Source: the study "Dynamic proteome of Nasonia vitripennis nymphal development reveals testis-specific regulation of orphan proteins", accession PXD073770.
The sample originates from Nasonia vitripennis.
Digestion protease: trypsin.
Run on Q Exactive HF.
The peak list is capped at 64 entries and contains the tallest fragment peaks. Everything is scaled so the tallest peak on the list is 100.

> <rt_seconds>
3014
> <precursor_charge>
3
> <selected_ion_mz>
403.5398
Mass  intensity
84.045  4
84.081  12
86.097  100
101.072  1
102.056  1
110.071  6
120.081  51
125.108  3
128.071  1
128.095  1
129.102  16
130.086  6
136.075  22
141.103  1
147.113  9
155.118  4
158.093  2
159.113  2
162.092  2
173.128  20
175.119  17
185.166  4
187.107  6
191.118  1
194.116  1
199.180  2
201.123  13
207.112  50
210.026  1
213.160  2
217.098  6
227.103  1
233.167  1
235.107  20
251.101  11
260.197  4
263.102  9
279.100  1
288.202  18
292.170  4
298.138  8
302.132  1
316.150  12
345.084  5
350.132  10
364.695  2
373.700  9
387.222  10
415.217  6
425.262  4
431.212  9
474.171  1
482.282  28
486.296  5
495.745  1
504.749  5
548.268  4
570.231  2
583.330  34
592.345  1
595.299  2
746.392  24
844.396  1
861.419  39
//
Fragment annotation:
175.119  y1
288.202  y2
425.262  y3
482.282  y4
583.330  y5
292.170  y5 2+
746.392  y6
373.700  y6 2+
861.419  y7
431.212  y7 2+
504.749  y8 2+
548.268  y9 2+
201.123  b2
158.093  y1-NH3
364.695  y6-H2O 2+
844.396  y7-NH3
495.745  y8-H2O 2+
173.128  a2
207.112  internal SF-CO
217.098  internal SF-H2O
235.107  internal SF
263.102  internal FD
350.132  internal SFD
86.097  imm(L/I)
110.071  imm(H)
120.081  imm(F)
136.075  imm(Y)
Peptide call: LSFDYTGHLR 99%
Elemental formula: C55H81N15O16
Theoretical neutral mass: 1207.5986 Da
Mass error: -0.8 ppm
Intensity explained: 77%
Cleavages seen: 9 of 9
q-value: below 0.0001
Protein's organism: Nasonia vitripennis
Observed mass: 1207.598 Da